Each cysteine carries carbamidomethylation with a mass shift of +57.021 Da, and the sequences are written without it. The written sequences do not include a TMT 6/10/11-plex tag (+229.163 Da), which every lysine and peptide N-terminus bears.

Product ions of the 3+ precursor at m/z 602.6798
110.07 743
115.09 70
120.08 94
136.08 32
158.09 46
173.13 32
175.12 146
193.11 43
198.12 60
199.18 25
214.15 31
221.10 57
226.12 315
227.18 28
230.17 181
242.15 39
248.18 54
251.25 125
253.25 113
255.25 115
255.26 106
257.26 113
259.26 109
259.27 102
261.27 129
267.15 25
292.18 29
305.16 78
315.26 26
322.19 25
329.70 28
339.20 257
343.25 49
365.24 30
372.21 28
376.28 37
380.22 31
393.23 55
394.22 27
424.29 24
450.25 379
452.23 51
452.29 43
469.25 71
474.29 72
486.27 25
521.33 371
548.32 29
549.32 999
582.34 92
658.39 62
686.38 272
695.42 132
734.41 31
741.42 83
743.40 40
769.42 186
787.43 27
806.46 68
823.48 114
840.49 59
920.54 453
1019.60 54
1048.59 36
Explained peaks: 175.12 (y1), 322.19 (y2), 469.25 (y3), 582.34 (y4), 695.42 (y5), 823.48 (y6), 920.54 (y7), 1019.60 (y8), 393.23 (b1), 450.25 (b2), 549.32 (b3), 686.38 (b4), 787.43 (b5), 394.22 (b5(2+)), 158.09 (y1-17), 305.16 (y2-17), 452.23 (y3-17), 806.46 (y6-17), 769.42 (b5-18), 734.41 (b11-17(2+)), 365.24 (a1), 521.33 (a3), 658.39 (a4), 198.12 (internal PQ-28), 199.18 (internal LI-28), 214.15 (internal QL-28), 226.12 (internal PQ), 227.18 (internal LI), 242.15 (internal QL), 339.20 (internal PQL), 452.29 (internal PQLI), 110.07 (imm H), 120.08 (imm F), 136.08 (imm Y), 230.17 (cleaved tag)
Potential peptides:
1) YGVHTVPQLIFFR	confident, 99%
Modifications: only the fixed ones
Elemental formula: C85[13C]4H133N20[15N]O19
Calculated mass: 1805.0191 Da
Bonds covered: 12 of 12
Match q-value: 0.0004
From protein: Thioredoxin domain-containing protein (MGAL_10B017971, A0A8B6D231)
Protein positions: 92-104
Neutral mass: 1805.018 Da
Order not fixed by the main ion series: none

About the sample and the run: Sample: Mytilus galloprovincialis. Experimental condition: material: oocytes; multiplexed conditions: seawater control, DMSO 1.5 M, ethylene glycol 1.5 M, each cryoprotectant with flash freezing or monitored slow freezing; fraction: 8. The peptides come from proteins digested with trypsin. Data acquired on LTQ Orbitrap Elite.